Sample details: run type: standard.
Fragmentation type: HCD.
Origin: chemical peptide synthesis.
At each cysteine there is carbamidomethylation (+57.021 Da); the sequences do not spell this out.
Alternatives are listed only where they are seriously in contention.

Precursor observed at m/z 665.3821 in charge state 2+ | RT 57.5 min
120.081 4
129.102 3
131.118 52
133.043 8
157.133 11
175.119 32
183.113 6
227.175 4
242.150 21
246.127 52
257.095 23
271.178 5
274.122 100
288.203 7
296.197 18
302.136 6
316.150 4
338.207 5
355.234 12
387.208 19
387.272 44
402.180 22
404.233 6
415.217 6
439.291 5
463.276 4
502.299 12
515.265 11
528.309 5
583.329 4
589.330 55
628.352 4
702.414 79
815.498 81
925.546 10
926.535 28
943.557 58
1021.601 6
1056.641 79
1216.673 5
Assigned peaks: 175.119 (y1 +R), 288.203 (y2 +L), 387.272 (y3 +V), 502.299 (y4 +D), 589.330 (y5 +S), 702.414 (y6 +L), 815.498 (y7 +L), 943.557 (y8 +Q), 1056.641 (y9 +L), 1216.673 (y10 +C), 274.122 (b2 +LC), 387.208 (b3 +L), 515.265 (b4 +Q), 628.352 (b5 +L), 271.178 (y2-NH3), 925.546 (y8-H2O), 926.535 (y8-NH3), 463.276 (y8-H2O++), 246.127 (a2), 227.175 (internal-LL), 242.150 (internal-LQ), 302.136 (internal-SDV), 316.150 (internal-LSD), 355.234 (internal-LQL), 402.180 (internal-CLQ), 415.217 (internal-LSDV), 133.043 (C(cam) immonium)
Top candidate: LCLQLLSDVLR, 0.99
Modified residues: only the fixed ones | Chemical formula: C58H104N16O17S | Precursor error: +0.8 ppm | Backbone bonds with an ion: 10 of 10 | Observed mass: 1328.750 Da | Stretches of unproven order: none